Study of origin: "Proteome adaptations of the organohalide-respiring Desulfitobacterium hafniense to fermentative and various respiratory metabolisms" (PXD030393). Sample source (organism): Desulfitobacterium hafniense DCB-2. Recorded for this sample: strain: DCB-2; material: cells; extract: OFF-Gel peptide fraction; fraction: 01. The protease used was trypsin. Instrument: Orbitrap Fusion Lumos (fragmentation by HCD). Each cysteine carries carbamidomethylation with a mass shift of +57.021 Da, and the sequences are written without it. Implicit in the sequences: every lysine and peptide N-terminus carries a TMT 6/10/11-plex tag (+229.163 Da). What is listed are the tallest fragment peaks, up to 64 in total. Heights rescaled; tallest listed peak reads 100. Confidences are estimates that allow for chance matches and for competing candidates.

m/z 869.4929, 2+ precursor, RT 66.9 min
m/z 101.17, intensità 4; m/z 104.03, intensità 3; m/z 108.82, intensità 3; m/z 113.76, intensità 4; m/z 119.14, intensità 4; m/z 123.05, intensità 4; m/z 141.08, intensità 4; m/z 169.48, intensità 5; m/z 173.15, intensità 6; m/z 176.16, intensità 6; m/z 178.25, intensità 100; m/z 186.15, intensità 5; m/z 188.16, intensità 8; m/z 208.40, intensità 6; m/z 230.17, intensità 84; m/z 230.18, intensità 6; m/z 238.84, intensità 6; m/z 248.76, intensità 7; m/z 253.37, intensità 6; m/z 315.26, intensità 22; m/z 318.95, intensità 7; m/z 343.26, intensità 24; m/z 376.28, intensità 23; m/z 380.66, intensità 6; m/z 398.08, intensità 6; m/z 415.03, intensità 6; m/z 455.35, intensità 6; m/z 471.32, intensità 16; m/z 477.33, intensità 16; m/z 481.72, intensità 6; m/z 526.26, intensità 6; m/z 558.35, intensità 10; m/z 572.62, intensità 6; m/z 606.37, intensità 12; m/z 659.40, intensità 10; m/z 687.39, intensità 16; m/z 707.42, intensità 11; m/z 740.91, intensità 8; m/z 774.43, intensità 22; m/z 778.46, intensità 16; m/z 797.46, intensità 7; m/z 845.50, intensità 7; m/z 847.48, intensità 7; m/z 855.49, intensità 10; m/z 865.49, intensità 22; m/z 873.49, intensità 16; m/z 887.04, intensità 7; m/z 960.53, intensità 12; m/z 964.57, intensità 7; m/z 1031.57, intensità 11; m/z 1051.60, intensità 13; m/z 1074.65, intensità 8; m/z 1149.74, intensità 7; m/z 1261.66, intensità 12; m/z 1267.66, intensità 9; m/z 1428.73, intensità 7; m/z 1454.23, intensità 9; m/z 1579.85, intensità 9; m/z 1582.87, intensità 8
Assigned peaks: {"230.17": "cleaved tag", "343.26": "b1", "376.28": "y1", "865.49": "y6", "315.26": "a1", "774.43": "b5", "477.33": "y2", "873.49": "b6", "778.46": "y5", "471.32": "b2", "687.39": "b4", "1051.60": "y8", "960.53": "b7", "1261.66": "b10", "606.37": "y3", "707.42": "y4", "1031.57": "b8", "659.40": "a4", "558.35": "b3", "855.49": "b6-H2O", "1267.66": "y10", "845.50": "a6", "847.48": "y6-H2O", "964.57": "y7"}
Assignment: IQSESVSATETK (99%)
Modified residues: only the fixed ones | Share of listed intensity explained: 57% | Protein match: Methyl-accepting chemotaxis sensory transducer (Dhaf_0283, B8G0T2) | Position in protein: 439-450